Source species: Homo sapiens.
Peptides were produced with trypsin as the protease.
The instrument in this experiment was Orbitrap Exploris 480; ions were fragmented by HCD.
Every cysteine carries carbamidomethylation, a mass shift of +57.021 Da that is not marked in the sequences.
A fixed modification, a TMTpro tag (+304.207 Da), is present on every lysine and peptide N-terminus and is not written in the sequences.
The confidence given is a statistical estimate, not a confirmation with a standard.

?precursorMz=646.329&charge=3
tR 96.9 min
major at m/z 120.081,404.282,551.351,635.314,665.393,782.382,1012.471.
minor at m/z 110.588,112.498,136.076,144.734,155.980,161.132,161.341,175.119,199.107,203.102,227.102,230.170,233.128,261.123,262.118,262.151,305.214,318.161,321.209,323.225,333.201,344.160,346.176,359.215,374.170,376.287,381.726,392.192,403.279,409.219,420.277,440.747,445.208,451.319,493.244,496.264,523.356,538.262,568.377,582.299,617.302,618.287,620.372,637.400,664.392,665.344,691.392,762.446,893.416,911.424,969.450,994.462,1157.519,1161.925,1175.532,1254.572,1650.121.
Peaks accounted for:
* 175.119 = y1
* 262.151 = y2
* 409.219 = y3
* 538.262 = y4
* 635.314 = y5
* 318.161 = y5 2+
* 782.382 = y6
* 911.424 = y7
* 1012.471 = y8
* 1175.532 = y9
* 404.282 = b1
* 551.351 = b2
* 665.393 = b3
* 762.446 = b4
* 392.192 = y3-NH3
* 261.123 = y4-NH3 2+
* 617.302 = y5-H2O
* 618.287 = y5-NH3
* 893.416 = y7-H2O
* 994.462 = y8-H2O
* 1157.519 = y9-H2O
* 1254.572 = y10-H2O
* 376.287 = a1
* 523.356 = a2
* 637.400 = a3
* 199.107 = internal PE-CO
* 227.102 = internal PE
* 262.118 = internal FN
* 374.170 = internal EFP
* 120.081 = immonium F
* 136.076 = immonium Y
* 305.214 = whole tag
Suggested sequence: VFNPYTEFPEFSR
Conf.: near certain
Other contenders: none
Modifications: only the fixed ones
Calculated mass: 1935.9692 Da
Matched intensity: 78%
Cleavages seen: 12 of 12
From protein: EF-hand domain-containing protein D1 (EFHD1, Q9BUP0)
Protein positions: 77-89
Observed mass: 1935.965 Da